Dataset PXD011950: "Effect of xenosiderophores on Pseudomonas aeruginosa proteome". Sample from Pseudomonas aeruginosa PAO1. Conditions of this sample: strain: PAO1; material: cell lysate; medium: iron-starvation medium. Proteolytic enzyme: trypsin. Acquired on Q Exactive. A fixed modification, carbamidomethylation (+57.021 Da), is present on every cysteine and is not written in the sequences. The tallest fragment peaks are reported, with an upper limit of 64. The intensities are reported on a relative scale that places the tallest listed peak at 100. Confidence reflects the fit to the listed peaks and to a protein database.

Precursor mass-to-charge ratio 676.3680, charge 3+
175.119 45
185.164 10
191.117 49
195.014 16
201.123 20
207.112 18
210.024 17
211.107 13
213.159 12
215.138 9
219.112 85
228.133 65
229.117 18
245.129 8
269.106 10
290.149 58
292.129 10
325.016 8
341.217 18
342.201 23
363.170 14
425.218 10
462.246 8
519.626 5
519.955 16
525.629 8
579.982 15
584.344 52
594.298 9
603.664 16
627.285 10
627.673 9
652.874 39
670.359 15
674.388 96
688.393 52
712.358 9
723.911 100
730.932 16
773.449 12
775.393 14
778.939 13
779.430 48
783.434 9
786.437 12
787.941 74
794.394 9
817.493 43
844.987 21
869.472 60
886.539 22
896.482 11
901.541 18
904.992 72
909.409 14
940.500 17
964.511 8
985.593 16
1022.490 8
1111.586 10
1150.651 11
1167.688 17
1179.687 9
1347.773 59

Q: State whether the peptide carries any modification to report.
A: Modifications to report: none.

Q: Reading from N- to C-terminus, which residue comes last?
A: Residue: arginine (R).

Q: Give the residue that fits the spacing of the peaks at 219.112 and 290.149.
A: The match is alanine (A): gap 71.037, residue mass 71.037.

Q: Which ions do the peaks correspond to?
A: 175.12: y1, 1167.69: y10, 584.34: y10++, 652.87: y11++, 688.39: y12++, 723.91: y13++, 787.94: y14++, 869.47: y15++, 579.98: y15+++, 904.99: y16++, 603.66: y16+++, 940.50: y17++, 219.11: b2, 290.15: b3, 1150.65: y10-NH3, 778.94: y14-H2O++, 779.43: y14-NH3++, 896.48: y16-NH3++, 191.12: a2, 670.36: parent-H2O+++, 292.13: internal YQ

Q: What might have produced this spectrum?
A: FAAYQAAHPELAAELLRR (0.99)